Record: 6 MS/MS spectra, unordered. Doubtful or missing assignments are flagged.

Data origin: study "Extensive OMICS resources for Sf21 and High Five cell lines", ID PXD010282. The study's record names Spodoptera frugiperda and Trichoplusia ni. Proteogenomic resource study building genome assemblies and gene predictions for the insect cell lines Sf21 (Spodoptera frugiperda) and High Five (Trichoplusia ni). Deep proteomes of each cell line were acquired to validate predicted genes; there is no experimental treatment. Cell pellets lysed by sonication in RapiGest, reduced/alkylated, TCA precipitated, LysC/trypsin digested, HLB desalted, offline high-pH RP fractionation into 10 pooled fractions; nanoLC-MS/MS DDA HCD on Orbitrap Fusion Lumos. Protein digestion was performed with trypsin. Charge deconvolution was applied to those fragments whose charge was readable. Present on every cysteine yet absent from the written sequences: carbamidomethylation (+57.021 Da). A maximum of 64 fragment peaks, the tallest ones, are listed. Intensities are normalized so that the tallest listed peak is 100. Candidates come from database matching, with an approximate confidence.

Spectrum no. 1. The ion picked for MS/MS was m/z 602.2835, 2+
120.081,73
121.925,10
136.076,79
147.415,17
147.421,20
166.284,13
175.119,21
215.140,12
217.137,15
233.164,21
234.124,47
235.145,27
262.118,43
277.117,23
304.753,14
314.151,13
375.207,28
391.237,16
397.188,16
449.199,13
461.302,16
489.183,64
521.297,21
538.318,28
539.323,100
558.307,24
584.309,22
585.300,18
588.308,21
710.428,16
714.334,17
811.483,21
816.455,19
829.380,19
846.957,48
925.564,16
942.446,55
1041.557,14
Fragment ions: no ion series assigned
Putative peptide: no peptide assigned
Precursor neutral mass: 1202.552 Da

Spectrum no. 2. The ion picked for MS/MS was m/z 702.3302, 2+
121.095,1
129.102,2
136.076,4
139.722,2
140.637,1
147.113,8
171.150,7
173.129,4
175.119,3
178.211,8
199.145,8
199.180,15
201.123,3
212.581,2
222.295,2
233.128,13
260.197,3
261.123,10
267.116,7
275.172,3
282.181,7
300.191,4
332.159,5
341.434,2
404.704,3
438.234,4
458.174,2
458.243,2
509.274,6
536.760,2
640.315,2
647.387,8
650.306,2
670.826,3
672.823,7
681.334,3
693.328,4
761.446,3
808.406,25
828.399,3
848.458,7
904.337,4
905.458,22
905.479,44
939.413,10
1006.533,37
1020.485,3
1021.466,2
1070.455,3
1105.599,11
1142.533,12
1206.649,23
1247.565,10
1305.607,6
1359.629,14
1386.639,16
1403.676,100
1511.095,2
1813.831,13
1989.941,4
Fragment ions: no ion series assigned
Putative peptide: no peptide assigned
Precursor neutral mass: 1402.646 Da

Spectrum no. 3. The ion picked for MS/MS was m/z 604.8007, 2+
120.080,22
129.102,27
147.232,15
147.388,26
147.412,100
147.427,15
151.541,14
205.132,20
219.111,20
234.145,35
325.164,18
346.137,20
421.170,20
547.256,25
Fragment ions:
  234.145 y2
  129.102 y1-H2O
Putative peptide: KSAKDVCGESK
Estimated confidence: 60%
Precursor neutral mass: 1207.587 Da

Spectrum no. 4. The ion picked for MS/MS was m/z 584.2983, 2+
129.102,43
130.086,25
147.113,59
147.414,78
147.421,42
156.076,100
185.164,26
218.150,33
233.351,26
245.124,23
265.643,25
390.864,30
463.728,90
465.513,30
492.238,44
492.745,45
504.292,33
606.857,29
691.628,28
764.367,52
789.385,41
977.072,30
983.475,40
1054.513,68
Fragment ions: no ion series assigned
Putative peptide: no reliable match
Precursor neutral mass: 1166.582 Da

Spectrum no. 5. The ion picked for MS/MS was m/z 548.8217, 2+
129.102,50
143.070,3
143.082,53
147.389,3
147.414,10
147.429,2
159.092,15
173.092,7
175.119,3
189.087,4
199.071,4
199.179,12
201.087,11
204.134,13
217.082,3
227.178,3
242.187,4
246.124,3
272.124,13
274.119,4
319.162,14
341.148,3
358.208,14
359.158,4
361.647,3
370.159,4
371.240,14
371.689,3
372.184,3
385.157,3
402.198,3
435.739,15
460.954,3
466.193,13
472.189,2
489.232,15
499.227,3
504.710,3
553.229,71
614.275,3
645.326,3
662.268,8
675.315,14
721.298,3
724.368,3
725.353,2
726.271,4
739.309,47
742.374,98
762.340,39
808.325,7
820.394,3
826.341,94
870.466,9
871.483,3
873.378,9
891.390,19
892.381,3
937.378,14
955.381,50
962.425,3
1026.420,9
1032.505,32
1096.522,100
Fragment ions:
  358.208 y3
  645.326 y6
  742.374 y7
  371.689 y7²⁺
  870.466 y8
  435.739 y8²⁺
  227.178 b2
  129.102 y1-H2O
  724.368 y7-H2O
  725.353 y7-NH3
  199.179 a2
Putative peptide: LLKPGETPNK
Estimated confidence: 50%
Precursor neutral mass: 1095.629 Da

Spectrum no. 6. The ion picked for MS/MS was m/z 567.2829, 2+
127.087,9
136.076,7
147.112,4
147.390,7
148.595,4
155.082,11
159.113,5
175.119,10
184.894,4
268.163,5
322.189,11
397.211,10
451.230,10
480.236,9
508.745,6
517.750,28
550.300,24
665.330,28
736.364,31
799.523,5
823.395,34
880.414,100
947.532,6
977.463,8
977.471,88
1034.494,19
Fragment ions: no ion series assigned
Putative peptide: unassigned
Precursor neutral mass: 1132.551 Da